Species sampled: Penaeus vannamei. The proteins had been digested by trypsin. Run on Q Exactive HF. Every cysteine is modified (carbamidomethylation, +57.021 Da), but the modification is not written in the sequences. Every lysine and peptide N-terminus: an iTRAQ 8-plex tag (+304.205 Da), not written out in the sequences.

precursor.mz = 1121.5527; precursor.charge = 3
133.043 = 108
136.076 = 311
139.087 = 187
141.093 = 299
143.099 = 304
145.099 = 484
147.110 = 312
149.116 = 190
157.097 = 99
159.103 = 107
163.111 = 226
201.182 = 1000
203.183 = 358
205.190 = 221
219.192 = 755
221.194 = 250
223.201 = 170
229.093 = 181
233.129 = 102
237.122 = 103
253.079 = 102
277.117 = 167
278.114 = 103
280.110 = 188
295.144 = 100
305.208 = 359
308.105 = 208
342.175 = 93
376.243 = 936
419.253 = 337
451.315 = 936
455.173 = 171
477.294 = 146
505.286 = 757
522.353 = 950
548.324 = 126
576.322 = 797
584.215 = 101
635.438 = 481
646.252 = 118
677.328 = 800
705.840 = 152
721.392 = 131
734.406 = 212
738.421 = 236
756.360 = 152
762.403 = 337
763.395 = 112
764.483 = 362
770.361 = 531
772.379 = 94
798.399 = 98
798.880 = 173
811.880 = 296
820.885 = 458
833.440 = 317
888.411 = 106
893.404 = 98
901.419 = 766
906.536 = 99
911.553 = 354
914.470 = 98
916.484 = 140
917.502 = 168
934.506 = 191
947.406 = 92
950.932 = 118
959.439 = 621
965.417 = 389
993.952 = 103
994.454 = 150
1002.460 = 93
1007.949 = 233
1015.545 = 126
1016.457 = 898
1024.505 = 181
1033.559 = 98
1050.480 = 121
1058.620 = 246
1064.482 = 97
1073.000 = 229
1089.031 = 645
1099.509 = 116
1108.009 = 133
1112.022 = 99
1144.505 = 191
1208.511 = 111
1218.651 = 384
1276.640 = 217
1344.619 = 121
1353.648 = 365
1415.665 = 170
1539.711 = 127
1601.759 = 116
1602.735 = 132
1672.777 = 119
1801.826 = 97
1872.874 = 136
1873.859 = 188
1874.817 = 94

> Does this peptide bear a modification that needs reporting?
Negative.

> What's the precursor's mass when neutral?
3361.636 Da, where the mass equals 3 times (m/z − 1.00728).

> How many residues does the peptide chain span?
23 residues long.

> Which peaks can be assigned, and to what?
451.315 y1; 522.353 y2; 635.438 y3; 764.483 y4; 911.553 y5; 1058.620 y6; 1218.651 y7; 419.253 b1; 738.421 b3; 1353.648 b9; 677.328 b9^2; 705.840 b10^2; 1539.711 b11; 770.361 b11^2; 820.885 b12^2; 959.439 b14^2; 1016.457 b15^2; 1073.000 b16^2; 721.392 b3-NH3; 811.880 b12-H2O^2; 893.404 b13-H2O^2; 950.932 b14-NH3^2; 1007.949 b15-NH3^2; 1064.482 b16-NH3^2; 1144.505 b17-NH3^2; 342.175 int NNI; 455.173 int CFF; 584.215 int CFFE; 133.043 immonium C(cam); 136.076 immonium Y

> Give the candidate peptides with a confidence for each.
NYRPVCGSDGETYNNICFFEIAK - very strong

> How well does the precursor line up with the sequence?
m/z calculated: 1121.5513. Resulting error: +1.2 ppm.

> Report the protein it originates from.
Kazal-type proteinase inhibitor (Q673H2), residues 179 to 201.